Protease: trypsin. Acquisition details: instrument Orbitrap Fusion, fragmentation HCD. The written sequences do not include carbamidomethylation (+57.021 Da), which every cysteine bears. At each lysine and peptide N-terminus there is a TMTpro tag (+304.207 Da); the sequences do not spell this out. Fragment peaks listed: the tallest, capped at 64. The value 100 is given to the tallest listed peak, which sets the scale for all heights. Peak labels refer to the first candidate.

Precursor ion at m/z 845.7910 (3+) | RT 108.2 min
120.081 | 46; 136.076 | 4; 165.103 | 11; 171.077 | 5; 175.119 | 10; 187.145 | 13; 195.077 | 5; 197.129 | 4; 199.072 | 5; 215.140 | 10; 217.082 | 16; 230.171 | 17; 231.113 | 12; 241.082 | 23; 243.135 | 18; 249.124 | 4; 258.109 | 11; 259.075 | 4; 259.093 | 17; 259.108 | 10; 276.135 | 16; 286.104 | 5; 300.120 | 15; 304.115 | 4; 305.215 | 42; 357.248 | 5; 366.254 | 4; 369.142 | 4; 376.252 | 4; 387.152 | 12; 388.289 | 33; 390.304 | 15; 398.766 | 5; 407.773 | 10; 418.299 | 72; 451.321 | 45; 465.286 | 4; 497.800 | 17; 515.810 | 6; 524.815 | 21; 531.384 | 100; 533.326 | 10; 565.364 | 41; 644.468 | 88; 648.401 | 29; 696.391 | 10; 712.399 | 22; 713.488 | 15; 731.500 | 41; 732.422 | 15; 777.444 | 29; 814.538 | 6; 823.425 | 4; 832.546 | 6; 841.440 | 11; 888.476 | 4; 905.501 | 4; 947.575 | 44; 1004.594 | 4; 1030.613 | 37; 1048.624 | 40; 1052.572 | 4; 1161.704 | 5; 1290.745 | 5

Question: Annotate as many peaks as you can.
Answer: 451.32 -> y1 +K, 565.36 -> y2 +N, 712.40 -> y3 +M[+15.9949], 841.44 -> y4 +E, 418.30 -> b1 +L, 531.38 -> b2 +I, 644.47 -> b3 +L, 731.50 -> b4 +S, 832.55 -> b5 +T, 947.58 -> b6 +D, 1048.62 -> b7 +T, 1161.70 -> b8 +L, 1290.75 -> b9 +E, 648.40 -> y3-CH4SO, 777.44 -> y4-CH4SO, 823.43 -> y4-H2O, 905.50 -> y5-CH4SO, 1052.57 -> y6-CH4SO, 713.49 -> b4-H2O, 814.54 -> b5-H2O, 1030.61 -> b7-H2O, 390.30 -> a1, 187.15 -> internal-TL-CO, 197.13 -> internal-TL-H2O, 199.07 -> internal-TD-H2O, 215.14 -> internal-TL, 217.08 -> internal-TD, 241.08 -> internal-EE-H2O, 243.14 -> internal-LE, 258.11 -> internal-QE, 259.09 -> internal-EE, 276.14 -> internal-FQ, 286.10 -> internal-STD-H2O, 304.12 -> internal-STD, 120.08 -> imm. F, 305.22 -> cleaved tag

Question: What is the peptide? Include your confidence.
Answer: LILSTDTLEEFQEM[+15.9949]NK 0.99

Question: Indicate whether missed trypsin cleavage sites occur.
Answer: There are none.